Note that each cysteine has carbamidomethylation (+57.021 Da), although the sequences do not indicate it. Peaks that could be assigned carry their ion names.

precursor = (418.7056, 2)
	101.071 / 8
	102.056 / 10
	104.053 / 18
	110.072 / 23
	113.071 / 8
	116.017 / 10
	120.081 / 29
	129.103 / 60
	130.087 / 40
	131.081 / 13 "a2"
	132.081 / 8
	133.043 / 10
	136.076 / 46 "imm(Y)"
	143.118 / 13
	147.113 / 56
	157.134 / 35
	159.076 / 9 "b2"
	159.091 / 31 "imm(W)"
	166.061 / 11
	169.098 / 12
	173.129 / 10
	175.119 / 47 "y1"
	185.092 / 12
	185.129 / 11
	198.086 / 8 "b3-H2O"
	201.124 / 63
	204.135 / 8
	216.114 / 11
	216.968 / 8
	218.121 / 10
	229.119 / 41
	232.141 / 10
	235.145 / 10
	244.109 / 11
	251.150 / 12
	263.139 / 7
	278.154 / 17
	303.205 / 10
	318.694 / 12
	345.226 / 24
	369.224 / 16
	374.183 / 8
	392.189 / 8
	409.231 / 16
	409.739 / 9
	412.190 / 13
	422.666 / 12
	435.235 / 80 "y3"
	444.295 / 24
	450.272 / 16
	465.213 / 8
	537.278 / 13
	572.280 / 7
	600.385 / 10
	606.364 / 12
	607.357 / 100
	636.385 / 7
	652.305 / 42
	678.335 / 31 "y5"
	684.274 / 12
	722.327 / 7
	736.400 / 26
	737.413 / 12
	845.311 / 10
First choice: GTGWPYR (likely, 70%) or another sequence or form (long shot, 30%)

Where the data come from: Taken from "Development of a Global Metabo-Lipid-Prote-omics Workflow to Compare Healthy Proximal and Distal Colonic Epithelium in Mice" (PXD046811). The sample is from Mus musculus. Recorded for this sample: genotype: wild type; health: healthy. Proteolysis: trypsin. Recorded with HCD fragmentation (instrument: Q Exactive HF-X).